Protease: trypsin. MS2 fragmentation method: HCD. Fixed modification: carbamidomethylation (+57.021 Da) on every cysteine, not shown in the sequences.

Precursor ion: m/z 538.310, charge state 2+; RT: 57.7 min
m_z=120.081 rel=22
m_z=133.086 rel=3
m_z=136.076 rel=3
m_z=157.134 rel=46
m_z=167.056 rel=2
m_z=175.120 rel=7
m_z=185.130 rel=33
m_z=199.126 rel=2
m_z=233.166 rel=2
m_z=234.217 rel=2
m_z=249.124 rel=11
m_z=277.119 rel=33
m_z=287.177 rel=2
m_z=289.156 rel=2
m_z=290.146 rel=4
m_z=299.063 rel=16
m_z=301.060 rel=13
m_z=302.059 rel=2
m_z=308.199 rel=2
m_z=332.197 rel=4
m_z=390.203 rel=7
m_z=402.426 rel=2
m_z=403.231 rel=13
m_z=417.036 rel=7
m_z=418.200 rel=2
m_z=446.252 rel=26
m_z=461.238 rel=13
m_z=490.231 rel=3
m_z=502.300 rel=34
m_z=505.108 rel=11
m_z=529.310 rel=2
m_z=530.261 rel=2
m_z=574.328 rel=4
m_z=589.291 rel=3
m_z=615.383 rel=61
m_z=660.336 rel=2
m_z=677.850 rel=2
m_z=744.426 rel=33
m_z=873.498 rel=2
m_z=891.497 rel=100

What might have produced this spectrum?
AIFEIVLN[+0.9840]R
Conf.: confident, 99%

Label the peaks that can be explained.
175.120: y1; 290.146: y2; 403.231: y3; 502.300: y4; 615.383: y5; 308.199: y5(2+); 744.426: y6; 891.497: y7; 446.252: y7(2+); 185.130: b2; 332.197: b3; 461.238: b4; 574.328: b5; 157.134: a2; 529.310: p-H2O(2+); 249.124: internal FE-CO; 277.119: internal FE; 390.203: internal IFE; 120.081: immonium F

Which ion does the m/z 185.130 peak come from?
m/z: 185.130 | Ion: b2 | Description: the first 2 residues (AI), charge 1+

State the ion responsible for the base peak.
m/z: 891.497 | Ion: y7 | Description: the last 7 residues (FEIVLNR), charge 1+

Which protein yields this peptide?
U5 small nuclear ribonucleoprotein 200 kDa helicase (SNRNP200, O75643), residues 1094 to 1102.